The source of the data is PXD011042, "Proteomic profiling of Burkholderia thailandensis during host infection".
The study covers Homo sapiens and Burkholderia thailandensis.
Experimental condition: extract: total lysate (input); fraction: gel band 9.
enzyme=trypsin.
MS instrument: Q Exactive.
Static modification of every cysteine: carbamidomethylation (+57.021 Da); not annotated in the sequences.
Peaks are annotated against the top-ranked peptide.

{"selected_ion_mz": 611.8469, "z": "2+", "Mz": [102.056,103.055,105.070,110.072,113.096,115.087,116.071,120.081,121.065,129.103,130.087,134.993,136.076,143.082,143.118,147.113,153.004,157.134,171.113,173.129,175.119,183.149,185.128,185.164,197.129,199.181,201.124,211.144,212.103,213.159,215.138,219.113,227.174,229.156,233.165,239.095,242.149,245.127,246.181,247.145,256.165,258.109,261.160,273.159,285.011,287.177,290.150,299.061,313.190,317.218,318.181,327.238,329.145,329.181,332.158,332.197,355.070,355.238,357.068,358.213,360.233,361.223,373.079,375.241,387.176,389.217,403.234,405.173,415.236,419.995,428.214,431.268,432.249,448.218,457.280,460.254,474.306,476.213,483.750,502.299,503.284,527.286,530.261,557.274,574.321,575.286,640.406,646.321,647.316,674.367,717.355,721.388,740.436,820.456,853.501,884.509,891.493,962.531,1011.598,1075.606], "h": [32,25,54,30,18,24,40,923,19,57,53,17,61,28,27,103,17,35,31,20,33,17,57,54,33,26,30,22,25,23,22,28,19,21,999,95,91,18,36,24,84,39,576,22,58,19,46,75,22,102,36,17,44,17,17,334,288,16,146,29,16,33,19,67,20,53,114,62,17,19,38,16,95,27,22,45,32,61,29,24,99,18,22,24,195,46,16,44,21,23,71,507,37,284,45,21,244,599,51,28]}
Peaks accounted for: 147.113 [y1]; 246.181 [y2]; 317.218 [y3]; 432.249 [y4]; 503.284 [y5]; 574.321 [y6]; 721.388 [y7]; 820.456 [y8]; 891.493 [y9]; 962.531 [y10]; 1075.606 [y11]; 261.160 [b2]; 332.197 [b3]; 403.234 [b4]; 502.299 [b5]; 129.103 [y1-H2O]; 130.087 [y1-NH3]; 229.156 [y2-NH3]; 233.165 [a2]; 375.241 [a4]; 474.306 [a5]; 115.087 [int AA-CO]; 143.082 [int AA]; 143.118 [int AV-CO]; 157.134 [int LA-CO]; 171.113 [int AV]; 185.128 [int LA]; 219.113 [int FA]; 242.149 [int AAV]; 247.145 [int VF]; 256.165 [int LAA]; 258.109 [int AAD]; 290.150 [int FAA]; 318.181 [int AVF]; 329.145 [int AADA]; 389.217 [int AAVF]; 120.081 [Imm-F]
What it could be:
#1 FLAAVFAADAVK, secure
Mods: none
Formula: C59H91N13O15
Precursor mass error: +2.9 ppm
Explained intensity: 72%
Bonds covered: 11 of 11
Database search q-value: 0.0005
Organism: Burkholderia thailandensis
Neutral mass: 1221.679 Da
Residues whose order the peaks leave open: none